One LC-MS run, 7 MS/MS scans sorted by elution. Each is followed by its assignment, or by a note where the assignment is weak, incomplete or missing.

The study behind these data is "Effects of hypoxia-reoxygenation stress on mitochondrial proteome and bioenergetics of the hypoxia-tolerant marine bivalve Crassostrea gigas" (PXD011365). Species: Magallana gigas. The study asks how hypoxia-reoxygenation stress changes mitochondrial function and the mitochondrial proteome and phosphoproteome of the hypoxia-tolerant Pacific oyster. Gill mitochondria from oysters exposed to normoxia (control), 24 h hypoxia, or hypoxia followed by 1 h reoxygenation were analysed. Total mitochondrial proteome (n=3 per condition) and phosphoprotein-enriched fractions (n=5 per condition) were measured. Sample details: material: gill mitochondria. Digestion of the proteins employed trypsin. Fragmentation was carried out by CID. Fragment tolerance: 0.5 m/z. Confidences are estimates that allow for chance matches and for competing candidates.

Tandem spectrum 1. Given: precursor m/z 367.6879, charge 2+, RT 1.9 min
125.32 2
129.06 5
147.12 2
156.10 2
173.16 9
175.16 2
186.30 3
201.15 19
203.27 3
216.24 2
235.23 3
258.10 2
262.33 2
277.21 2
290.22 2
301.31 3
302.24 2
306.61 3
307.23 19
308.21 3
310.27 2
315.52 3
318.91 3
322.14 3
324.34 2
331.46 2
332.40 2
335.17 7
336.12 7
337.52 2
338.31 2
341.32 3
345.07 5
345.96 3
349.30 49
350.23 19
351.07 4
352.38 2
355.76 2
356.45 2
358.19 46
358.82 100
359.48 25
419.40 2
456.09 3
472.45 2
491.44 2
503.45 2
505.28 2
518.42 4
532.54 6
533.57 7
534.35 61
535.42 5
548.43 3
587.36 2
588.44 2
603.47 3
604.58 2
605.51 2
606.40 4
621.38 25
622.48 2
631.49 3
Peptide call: LSGTNDK
Confidence: likely, 80%
Peak assignments:
147.12 y1
262.33 y2
534.35 y5
621.38 y6
201.15 b2
341.32 b4-H2O
173.16 a2
358.82 precursor-H2O++
535.42 y5 iso1
622.48 y6 iso1

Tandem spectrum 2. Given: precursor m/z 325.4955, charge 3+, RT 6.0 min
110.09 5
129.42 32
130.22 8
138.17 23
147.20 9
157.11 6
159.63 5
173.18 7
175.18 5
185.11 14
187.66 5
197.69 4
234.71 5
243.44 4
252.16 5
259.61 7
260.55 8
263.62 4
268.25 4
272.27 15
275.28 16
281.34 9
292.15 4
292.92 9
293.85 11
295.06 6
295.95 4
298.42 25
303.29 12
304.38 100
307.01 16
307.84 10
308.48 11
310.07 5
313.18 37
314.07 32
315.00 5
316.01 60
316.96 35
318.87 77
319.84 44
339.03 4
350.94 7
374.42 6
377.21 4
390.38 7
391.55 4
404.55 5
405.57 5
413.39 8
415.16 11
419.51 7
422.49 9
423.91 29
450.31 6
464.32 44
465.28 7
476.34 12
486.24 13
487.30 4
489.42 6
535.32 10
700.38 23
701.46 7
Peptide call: HNSM(ox)VDKK
Confidence: likely, 75%
Peak assignments:
147.20 y1
275.28 y2
138.17 y2++
390.38 y3
489.42 y4
318.87 y5++
419.51 y7++
252.16 b2
486.24 b4
700.38 b6
350.94 b6++
415.16 b7++
487.30 b4 iso1
701.46 b6 iso1

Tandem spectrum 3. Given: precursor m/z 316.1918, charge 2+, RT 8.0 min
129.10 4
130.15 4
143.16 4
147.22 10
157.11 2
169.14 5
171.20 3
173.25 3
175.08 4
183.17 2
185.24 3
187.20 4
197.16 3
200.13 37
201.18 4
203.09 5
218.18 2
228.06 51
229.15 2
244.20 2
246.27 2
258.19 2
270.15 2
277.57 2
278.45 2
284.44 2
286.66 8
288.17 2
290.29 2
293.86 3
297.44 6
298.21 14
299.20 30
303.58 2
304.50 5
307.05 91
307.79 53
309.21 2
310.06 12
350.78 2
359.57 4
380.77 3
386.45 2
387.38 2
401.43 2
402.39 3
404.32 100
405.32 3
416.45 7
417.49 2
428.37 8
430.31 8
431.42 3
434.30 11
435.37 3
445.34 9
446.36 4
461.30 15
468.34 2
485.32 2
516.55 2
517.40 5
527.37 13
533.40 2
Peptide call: no reliable match

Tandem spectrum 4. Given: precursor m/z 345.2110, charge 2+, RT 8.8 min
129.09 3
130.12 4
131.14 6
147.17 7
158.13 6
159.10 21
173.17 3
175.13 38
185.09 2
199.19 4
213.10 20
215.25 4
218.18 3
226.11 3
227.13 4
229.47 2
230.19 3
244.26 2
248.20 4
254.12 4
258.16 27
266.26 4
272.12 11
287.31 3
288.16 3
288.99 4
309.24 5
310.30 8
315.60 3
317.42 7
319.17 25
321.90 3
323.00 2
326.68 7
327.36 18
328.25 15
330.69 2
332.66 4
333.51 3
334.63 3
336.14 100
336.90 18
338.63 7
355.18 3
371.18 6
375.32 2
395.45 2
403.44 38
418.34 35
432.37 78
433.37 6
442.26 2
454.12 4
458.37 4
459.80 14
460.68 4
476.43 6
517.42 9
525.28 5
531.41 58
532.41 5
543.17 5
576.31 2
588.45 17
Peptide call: TGVIATK
Confidence: probable, 90%
Intensity explained: 50%
Peak assignments:
147.17 y1
248.20 y2
319.17 y3
432.37 y4
531.41 y5
588.45 y6
159.10 b2
258.16 b3
371.18 b4
442.26 b5
130.12 y1-NH3
131.14 a2
336.14 precursor-H2O++
433.37 y4 iso1
532.41 y5 iso1

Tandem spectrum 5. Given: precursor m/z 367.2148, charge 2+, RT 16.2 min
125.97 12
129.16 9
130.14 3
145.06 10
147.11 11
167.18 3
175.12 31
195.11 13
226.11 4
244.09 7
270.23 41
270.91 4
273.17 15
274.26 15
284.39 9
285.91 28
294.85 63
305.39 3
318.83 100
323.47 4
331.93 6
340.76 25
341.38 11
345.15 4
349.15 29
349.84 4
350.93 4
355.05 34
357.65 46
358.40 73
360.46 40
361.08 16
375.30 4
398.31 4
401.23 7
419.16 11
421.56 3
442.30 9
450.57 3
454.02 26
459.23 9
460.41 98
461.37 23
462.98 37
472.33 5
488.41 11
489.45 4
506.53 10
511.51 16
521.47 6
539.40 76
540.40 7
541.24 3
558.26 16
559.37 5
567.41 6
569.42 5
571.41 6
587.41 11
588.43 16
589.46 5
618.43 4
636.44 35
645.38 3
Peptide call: no reliable match

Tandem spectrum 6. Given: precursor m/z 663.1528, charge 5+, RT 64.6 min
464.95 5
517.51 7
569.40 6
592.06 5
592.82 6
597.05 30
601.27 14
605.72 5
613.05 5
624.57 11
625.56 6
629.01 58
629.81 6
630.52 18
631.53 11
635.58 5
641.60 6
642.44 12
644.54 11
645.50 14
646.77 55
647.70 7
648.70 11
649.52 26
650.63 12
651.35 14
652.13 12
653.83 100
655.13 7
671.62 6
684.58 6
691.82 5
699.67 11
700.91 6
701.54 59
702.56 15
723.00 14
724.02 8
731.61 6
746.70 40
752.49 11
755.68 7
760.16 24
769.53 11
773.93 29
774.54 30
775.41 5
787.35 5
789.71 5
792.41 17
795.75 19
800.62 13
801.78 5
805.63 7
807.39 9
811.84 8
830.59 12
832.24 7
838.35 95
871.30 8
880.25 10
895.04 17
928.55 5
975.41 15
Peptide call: VVLQDIKKPDRDEWGTGLDAM(ox)QVALQLEK
Confidence: likely, 65%
Peak assignments:
517.51 y4
630.52 y5
701.54 y6
800.62 y7
928.55 y8
746.70 b20+++
838.35 b22+++
646.77 b17+++ or b11++
795.75 y15++ or b21+++
702.56 y6 iso1
801.78 y7 iso1

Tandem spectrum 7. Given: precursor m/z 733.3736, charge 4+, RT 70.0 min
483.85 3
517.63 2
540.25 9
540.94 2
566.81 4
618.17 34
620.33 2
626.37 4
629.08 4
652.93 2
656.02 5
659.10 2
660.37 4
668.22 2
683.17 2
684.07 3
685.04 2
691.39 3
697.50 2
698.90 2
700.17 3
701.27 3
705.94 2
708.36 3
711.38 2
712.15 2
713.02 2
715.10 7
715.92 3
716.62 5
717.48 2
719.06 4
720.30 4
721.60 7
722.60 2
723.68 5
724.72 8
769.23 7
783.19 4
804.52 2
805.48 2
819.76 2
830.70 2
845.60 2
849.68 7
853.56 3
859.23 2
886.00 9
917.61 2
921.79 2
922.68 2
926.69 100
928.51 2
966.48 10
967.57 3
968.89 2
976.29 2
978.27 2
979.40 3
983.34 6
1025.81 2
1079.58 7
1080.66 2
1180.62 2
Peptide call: AGFPPGVINILPGPGSSIGQAM(ox)SEHPDIR
Confidence: probable, 90%
Intensity explained: 53% | Organism: Magallana gigas
Peak assignments:
849.68 y16++
926.69 y18++
618.17 y18+++
886.00 y26+++
626.37 b7
966.48 b10
1079.58 b11
540.25 b11++
967.57 b10 iso1
1080.66 b11 iso1